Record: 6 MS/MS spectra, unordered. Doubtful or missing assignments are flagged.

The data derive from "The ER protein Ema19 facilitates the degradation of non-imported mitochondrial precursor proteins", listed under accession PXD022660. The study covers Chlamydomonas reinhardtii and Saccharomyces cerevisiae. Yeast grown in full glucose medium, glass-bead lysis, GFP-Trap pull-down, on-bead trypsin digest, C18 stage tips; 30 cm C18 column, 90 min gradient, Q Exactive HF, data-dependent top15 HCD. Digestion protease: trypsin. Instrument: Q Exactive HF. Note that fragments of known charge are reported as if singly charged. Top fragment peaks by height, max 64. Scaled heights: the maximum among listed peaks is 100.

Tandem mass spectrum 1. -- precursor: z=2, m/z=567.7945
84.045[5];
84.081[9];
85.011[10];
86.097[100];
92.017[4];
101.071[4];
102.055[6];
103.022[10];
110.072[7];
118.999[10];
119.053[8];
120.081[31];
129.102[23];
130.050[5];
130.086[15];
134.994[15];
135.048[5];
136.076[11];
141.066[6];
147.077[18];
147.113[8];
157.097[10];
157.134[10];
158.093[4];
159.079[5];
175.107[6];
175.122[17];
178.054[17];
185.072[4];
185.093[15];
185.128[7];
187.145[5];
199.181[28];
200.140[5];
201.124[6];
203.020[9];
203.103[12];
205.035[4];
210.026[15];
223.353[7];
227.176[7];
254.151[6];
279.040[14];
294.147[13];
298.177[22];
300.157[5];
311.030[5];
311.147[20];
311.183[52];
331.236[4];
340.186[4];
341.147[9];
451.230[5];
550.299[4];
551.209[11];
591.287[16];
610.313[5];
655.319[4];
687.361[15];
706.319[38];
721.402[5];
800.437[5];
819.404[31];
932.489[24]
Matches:
1. TTLLDCLAER: 99%
Calculated monoisotopic mass: 1133.5751 Da | Share of listed intensity explained: 36% | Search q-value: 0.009
Labelled peaks:
84.045[5] [imm E-H2O];
84.081[9] [unknown];
85.011[10] [unknown];
86.097[100] [imm L/I];
92.017[4] [unknown];
101.071[4] [unknown];
102.055[6] [imm E];
103.022[10] [unknown];
110.072[7] [unknown];
118.999[10] [unknown];
119.053[8] [unknown];
120.081[31] [unknown];
129.102[23] [unknown];
130.050[5] [unknown];
130.086[15] [unknown];
134.994[15] [unknown];
135.048[5] [unknown];
136.076[11] [unknown];
141.066[6] [unknown];
147.077[18] [unknown];
147.113[8] [unknown];
157.097[10] [unknown];
157.134[10] [unknown];
158.093[4] [y1-NH3];
159.079[5] [unknown];
175.107[6] [a2];
175.122[17] [y1];
178.054[17] [unknown];
185.072[4] [unknown];
185.093[15] [b2-H2O];
185.128[7] [unknown];
187.145[5] [unknown];
199.181[28] [unknown];
200.140[5] [unknown];
201.124[6] [unknown];
203.020[9] [unknown];
203.103[12] [b2];
205.035[4] [unknown];
210.026[15] [unknown];
223.353[7] [unknown];
227.176[7] [unknown];
254.151[6] [unknown];
279.040[14] [unknown];
294.147[13] [unknown];
298.177[22] [b3-H2O];
300.157[5] [unknown];
311.030[5] [unknown];
311.147[20] [unknown];
311.183[52] [unknown];
331.236[4] [unknown];
340.186[4] [unknown];
341.147[9] [unknown];
451.230[5] [unknown];
550.299[4] [unknown];
551.209[11] [unknown];
591.287[16] [y5];
610.313[5] [unknown];
655.319[4] [unknown];
687.361[15] [unknown];
706.319[38] [y6];
721.402[5] [unknown];
800.437[5] [unknown];
819.404[31] [y7];
932.489[24] [y8]

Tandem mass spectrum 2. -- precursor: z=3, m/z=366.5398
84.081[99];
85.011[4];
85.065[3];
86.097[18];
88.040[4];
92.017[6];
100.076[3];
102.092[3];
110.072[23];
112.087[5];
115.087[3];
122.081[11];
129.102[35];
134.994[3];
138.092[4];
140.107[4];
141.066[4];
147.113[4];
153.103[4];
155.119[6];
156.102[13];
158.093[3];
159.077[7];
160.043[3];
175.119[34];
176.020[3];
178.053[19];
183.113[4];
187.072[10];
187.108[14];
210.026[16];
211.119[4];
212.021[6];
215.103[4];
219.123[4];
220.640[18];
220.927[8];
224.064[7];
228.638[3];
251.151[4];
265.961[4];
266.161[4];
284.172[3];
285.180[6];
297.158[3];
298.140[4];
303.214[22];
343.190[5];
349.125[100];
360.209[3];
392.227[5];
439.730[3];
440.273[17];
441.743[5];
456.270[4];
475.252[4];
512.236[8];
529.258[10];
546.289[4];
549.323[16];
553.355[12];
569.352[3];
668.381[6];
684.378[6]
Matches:
1. KADVDLH(ox)KR: 60%
2. anything else: 40%
Labelled peaks:
84.081[99] [imm K-NH3];
85.011[4] [unknown];
85.065[3] [unknown];
86.097[18] [imm L/I];
88.040[4] [imm D];
92.017[6] [unknown];
100.076[3] [unknown];
102.092[3] [unknown];
110.072[23] [imm H];
112.087[5] [imm R-NH3];
115.087[3] [unknown];
122.081[11] [unknown];
129.102[35] [unknown];
134.994[3] [unknown];
138.092[4] [unknown];
140.107[4] [unknown];
141.066[4] [unknown];
147.113[4] [unknown];
153.103[4] [unknown];
155.119[6] [unknown];
156.102[13] [unknown];
158.093[3] [y1-NH3];
159.077[7] [unknown];
160.043[3] [unknown];
175.119[34] [y1];
176.020[3] [unknown];
178.053[19] [unknown];
183.113[4] [b2-NH3];
187.072[10] [unknown];
187.108[14] [unknown];
210.026[16] [unknown];
211.119[4] [unknown];
212.021[6] [unknown];
215.103[4] [unknown];
219.123[4] [unknown];
220.640[18] [unknown];
220.927[8] [unknown];
224.064[7] [unknown];
228.638[3] [y3^2+];
251.151[4] [unknown];
265.961[4] [unknown];
266.161[4] [unknown];
284.172[3] [unknown];
285.180[6] [y4^2+];
297.158[3] [b3-H2O];
298.140[4] [b3-NH3];
303.214[22] [y2];
343.190[5] [unknown];
349.125[100] [unknown];
360.209[3] [unknown];
392.227[5] [y6^2+];
439.730[3] [unknown];
440.273[17] [unknown];
441.743[5] [unknown];
456.270[4] [y3];
475.252[4] [unknown];
512.236[8] [b5-NH3];
529.258[10] [b5];
546.289[4] [unknown];
549.323[16] [unknown];
553.355[12] [unknown];
569.352[3] [y4];
668.381[6] [unknown];
684.378[6] [y5]

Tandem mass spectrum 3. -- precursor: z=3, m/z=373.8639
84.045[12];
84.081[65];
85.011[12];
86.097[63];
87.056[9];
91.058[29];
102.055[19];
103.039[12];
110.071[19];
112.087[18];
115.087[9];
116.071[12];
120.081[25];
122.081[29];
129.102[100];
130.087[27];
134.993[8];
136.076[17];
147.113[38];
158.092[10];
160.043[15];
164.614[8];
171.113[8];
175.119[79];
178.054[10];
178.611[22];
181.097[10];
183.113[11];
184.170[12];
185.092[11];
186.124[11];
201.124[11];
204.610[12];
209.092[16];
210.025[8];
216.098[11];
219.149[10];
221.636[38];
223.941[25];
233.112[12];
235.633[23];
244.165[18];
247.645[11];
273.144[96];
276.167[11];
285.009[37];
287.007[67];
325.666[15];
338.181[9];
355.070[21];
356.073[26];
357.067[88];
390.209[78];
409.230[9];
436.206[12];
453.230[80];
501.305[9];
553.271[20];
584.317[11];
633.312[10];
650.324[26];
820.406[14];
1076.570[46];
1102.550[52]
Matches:
1. (carb)-RRNPYNTR: 85%
2. anything else: 15%
Calculated monoisotopic mass: 1118.5693 Da | Share of listed intensity explained: 24% | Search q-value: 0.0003
Labelled peaks:
84.045[12] [unknown];
84.081[65] [unknown];
85.011[12] [unknown];
86.097[63] [unknown];
87.056[9] [imm N];
91.058[29] [unknown];
102.055[19] [unknown];
103.039[12] [unknown];
110.071[19] [unknown];
112.087[18] [imm R-NH3];
115.087[9] [unknown];
116.071[12] [unknown];
120.081[25] [unknown];
122.081[29] [unknown];
129.102[100] [unknown];
130.087[27] [unknown];
134.993[8] [unknown];
136.076[17] [imm Y];
147.113[38] [unknown];
158.092[10] [y1-NH3];
160.043[15] [unknown];
164.614[8] [unknown];
171.113[8] [unknown];
175.119[79] [y1];
178.054[10] [unknown];
178.611[22] [b2^2+];
181.097[10] [unknown];
183.113[11] [unknown];
184.170[12] [unknown];
185.092[11] [unknown];
186.124[11] [unknown];
201.124[11] [unknown];
204.610[12] [unknown];
209.092[16] [unknown];
210.025[8] [unknown];
216.098[11] [unknown];
219.149[10] [unknown];
221.636[38] [unknown];
223.941[25] [unknown];
233.112[12] [unknown];
235.633[23] [b3^2+];
244.165[18] [unknown];
247.645[11] [unknown];
273.144[96] [unknown];
276.167[11] [y2];
285.009[37] [unknown];
287.007[67] [unknown];
325.666[15] [y5^2+];
338.181[9] [unknown];
355.070[21] [unknown];
356.073[26] [unknown];
357.067[88] [unknown];
390.209[78] [y3];
409.230[9] [unknown];
436.206[12] [unknown];
453.230[80] [b3-NH3];
501.305[9] [unknown];
553.271[20] [y4];
584.317[11] [unknown];
633.312[10] [unknown];
650.324[26] [y5];
820.406[14] [unknown];
1076.570[46] [unknown];
1102.550[52] [unknown]

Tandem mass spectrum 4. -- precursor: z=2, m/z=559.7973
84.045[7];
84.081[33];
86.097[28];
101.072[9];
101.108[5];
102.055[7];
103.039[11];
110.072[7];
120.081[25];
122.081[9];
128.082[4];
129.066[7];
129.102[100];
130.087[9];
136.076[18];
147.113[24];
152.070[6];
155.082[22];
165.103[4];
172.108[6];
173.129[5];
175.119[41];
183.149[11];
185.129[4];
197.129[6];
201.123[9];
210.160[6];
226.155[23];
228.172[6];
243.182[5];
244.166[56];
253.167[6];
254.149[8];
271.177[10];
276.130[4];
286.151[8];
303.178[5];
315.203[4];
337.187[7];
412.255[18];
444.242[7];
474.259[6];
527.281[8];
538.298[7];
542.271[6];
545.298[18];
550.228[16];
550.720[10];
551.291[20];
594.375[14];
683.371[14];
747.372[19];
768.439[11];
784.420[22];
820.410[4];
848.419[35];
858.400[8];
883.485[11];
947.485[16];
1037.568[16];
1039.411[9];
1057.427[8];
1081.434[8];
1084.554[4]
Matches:
1. (carb)-KVTSM(ox)TPAPK: 90%
Calculated monoisotopic mass: 1117.5801 Da | Share of listed intensity explained: 49% | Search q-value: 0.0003 | Protein's organism: Saccharomyces cerevisiae
Labelled peaks:
84.045[7] [unknown];
84.081[33] [imm K-NH3];
86.097[28] [unknown];
101.072[9] [unknown];
101.108[5] [imm K];
102.055[7] [unknown];
103.039[11] [unknown];
110.072[7] [unknown];
120.081[25] [unknown];
122.081[9] [unknown];
128.082[4] [unknown];
129.066[7] [unknown];
129.102[100] [y1-H2O];
130.087[9] [y1-NH3];
136.076[18] [unknown];
147.113[24] [y1];
152.070[6] [unknown];
155.082[22] [unknown];
165.103[4] [unknown];
172.108[6] [b1];
173.129[5] [unknown];
175.119[41] [unknown];
183.149[11] [unknown];
185.129[4] [unknown];
197.129[6] [unknown];
201.123[9] [unknown];
210.160[6] [unknown];
226.155[23] [y2-H2O];
228.172[6] [unknown];
243.182[5] [a2];
244.166[56] [y2];
253.167[6] [b2-H2O];
254.149[8] [b2-NH3];
271.177[10] [b2];
276.130[4] [unknown];
286.151[8] [unknown];
303.178[5] [unknown];
315.203[4] [y3];
337.187[7] [unknown];
412.255[18] [y4];
444.242[7] [unknown];
474.259[6] [unknown];
527.281[8] [unknown];
538.298[7] [unknown];
542.271[6] [unknown];
545.298[18] [unknown];
550.228[16] [unknown];
550.720[10] [unknown];
551.291[20] [unknown];
594.375[14] [unknown];
683.371[14] [y7-CH4SO];
747.372[19] [y7];
768.439[11] [unknown];
784.420[22] [y8-CH4SO];
820.410[4] [unknown];
848.419[35] [y8];
858.400[8] [b8-NH3];
883.485[11] [y9-CH4SO];
947.485[16] [y9];
1037.568[16] [unknown];
1039.411[9] [unknown];
1057.427[8] [unknown];
1081.434[8] [unknown];
1084.554[4] [unknown]

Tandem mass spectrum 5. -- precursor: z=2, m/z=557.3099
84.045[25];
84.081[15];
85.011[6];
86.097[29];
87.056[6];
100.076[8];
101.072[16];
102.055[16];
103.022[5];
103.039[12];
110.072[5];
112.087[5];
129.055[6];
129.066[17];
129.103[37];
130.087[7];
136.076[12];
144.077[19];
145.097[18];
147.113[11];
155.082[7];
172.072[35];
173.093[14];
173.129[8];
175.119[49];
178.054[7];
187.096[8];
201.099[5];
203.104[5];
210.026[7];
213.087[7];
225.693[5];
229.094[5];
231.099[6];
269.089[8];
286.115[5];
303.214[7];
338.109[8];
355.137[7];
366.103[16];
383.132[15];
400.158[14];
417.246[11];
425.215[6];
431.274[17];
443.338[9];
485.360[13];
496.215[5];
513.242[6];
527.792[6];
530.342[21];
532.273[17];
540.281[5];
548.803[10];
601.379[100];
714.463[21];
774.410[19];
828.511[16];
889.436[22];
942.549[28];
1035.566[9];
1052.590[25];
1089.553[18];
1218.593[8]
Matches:
1. (carb)-QNNIAVQKR: 90%
Calculated monoisotopic mass: 1112.6051 Da | Share of listed intensity explained: 51% | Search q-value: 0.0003 | Protein's organism: Saccharomyces cerevisiae
Labelled peaks:
84.045[25] [imm Q-NH3];
84.081[15] [imm K-NH3];
85.011[6] [unknown];
86.097[29] [imm L/I];
87.056[6] [imm N];
100.076[8] [unknown];
101.072[16] [imm Q];
102.055[16] [unknown];
103.022[5] [unknown];
103.039[12] [unknown];
110.072[5] [unknown];
112.087[5] [imm R-NH3];
129.055[6] [unknown];
129.066[17] [unknown];
129.103[37] [unknown];
130.087[7] [unknown];
136.076[12] [unknown];
144.077[19] [a1];
145.097[18] [unknown];
147.113[11] [unknown];
155.082[7] [unknown];
172.072[35] [b1];
173.093[14] [unknown];
173.129[8] [unknown];
175.119[49] [y1];
178.054[7] [unknown];
187.096[8] [unknown];
201.099[5] [internal NN-CO];
203.104[5] [unknown];
210.026[7] [unknown];
213.087[7] [unknown];
225.693[5] [unknown];
229.094[5] [internal NN];
231.099[6] [unknown];
269.089[8] [b2-NH3];
286.115[5] [b2];
303.214[7] [y2];
338.109[8] [unknown];
355.137[7] [unknown];
366.103[16] [unknown];
383.132[15] [b3-NH3];
400.158[14] [b3];
417.246[11] [unknown];
425.215[6] [unknown];
431.274[17] [y3];
443.338[9] [unknown];
485.360[13] [unknown];
496.215[5] [b4-NH3];
513.242[6] [b4];
527.792[6] [unknown];
530.342[21] [y4];
532.273[17] [unknown];
540.281[5] [unknown];
548.803[10] [unknown];
601.379[100] [y5];
714.463[21] [y6];
774.410[19] [unknown];
828.511[16] [y7];
889.436[22] [unknown];
942.549[28] [y8];
1035.566[9] [unknown];
1052.590[25] [unknown];
1089.553[18] [unknown];
1218.593[8] [unknown]

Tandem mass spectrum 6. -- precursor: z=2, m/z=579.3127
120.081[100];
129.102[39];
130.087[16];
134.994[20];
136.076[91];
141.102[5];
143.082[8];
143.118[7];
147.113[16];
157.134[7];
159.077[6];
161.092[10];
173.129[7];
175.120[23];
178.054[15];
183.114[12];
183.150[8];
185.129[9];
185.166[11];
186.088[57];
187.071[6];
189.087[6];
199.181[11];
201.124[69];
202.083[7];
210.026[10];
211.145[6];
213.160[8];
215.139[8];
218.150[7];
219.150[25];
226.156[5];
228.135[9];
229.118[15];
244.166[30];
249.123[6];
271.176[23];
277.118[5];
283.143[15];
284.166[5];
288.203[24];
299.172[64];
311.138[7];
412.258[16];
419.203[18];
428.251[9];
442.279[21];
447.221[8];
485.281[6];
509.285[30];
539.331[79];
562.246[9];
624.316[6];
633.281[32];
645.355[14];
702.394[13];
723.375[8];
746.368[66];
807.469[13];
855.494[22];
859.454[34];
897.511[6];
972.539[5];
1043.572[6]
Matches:
1. (carb)-AALILADNDAK: 85%
2. anything else: 15%
Calculated monoisotopic mass: 1156.6088 Da | Share of listed intensity explained: 37% | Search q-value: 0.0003 | Protein's organism: Saccharomyces cerevisiae
Labelled peaks:
120.081[100] [unknown];
129.102[39] [y1-H2O];
130.087[16] [y1-NH3];
134.994[20] [unknown];
136.076[91] [unknown];
141.102[5] [unknown];
143.082[8] [unknown];
143.118[7] [unknown];
147.113[16] [y1];
157.134[7] [unknown];
159.077[6] [unknown];
161.092[10] [unknown];
173.129[7] [unknown];
175.120[23] [unknown];
178.054[15] [unknown];
183.114[12] [unknown];
183.150[8] [unknown];
185.129[9] [unknown];
185.166[11] [unknown];
186.088[57] [b2];
187.071[6] [unknown];
189.087[6] [unknown];
199.181[11] [unknown];
201.124[69] [y2-NH3];
202.083[7] [unknown];
210.026[10] [unknown];
211.145[6] [unknown];
213.160[8] [unknown];
215.139[8] [unknown];
218.150[7] [y2];
219.150[25] [unknown];
226.156[5] [unknown];
228.135[9] [unknown];
229.118[15] [unknown];
244.166[30] [unknown];
249.123[6] [unknown];
271.176[23] [a3];
277.118[5] [unknown];
283.143[15] [unknown];
284.166[5] [unknown];
288.203[24] [unknown];
299.172[64] [b3];
311.138[7] [unknown];
412.258[16] [b4];
419.203[18] [unknown];
428.251[9] [unknown];
442.279[21] [unknown];
447.221[8] [y4];
485.281[6] [unknown];
509.285[30] [unknown];
539.331[79] [unknown];
562.246[9] [y5];
624.316[6] [unknown];
633.281[32] [y6];
645.355[14] [unknown];
702.394[13] [unknown];
723.375[8] [unknown];
746.368[66] [y7];
807.469[13] [unknown];
855.494[22] [unknown];
859.454[34] [y8];
897.511[6] [unknown];
972.539[5] [y9];
1043.572[6] [y10]